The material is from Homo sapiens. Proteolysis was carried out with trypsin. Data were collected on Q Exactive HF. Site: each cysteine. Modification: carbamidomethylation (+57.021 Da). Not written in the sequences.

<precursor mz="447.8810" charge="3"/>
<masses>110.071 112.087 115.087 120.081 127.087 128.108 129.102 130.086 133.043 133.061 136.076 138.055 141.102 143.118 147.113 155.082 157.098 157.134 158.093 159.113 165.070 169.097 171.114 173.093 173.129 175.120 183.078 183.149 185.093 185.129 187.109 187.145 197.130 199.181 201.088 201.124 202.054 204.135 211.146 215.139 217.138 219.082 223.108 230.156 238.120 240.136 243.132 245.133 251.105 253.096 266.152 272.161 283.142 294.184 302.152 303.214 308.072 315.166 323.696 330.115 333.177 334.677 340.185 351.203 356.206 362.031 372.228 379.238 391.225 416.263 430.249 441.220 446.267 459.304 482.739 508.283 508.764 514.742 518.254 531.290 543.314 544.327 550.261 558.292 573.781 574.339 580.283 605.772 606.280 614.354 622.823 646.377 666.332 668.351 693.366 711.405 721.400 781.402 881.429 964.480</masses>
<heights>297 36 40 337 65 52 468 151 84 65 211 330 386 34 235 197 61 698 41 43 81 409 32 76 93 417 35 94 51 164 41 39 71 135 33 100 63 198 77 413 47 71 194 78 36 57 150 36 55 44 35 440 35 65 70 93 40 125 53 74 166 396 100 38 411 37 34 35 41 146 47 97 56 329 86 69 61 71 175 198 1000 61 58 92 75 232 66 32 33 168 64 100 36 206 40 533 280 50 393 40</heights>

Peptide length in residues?
Its length is 11 residues.

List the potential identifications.
LEAM(ox)CFDGVKR
Certainty: 0.99
Close rivals: none

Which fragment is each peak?
* 112.09 = imm(R-NH3)
* 120.08 = imm(F)
* 133.04 = imm(C(cam))
* 158.09 = y1-NH3
* 175.12 = y1
* 215.14 = a2
* 230.16 = y4(2+)
* 243.13 = b2
* 303.21 = y2
* 441.22 = y7(2+)
* 459.30 = y4
* 482.74 = y8-CH4SO(2+)
* 514.74 = y8(2+)
* 518.25 = y9-CH4SO(2+)
* 550.26 = y9(2+)
* 574.34 = y5
* 605.77 = y10-H2O(2+)
* 606.28 = y10-H2O(2+) isotope
* 721.40 = y6
* 881.43 = y7

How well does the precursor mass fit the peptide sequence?
Calculated m/z 447.8812 implies an error of -0.4 ppm.

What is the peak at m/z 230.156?
Ion y4(2+) is the peak at m/z 230.156: the last 4 residues (GVKR), charge 2+.

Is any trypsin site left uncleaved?
The count is 1, after K10.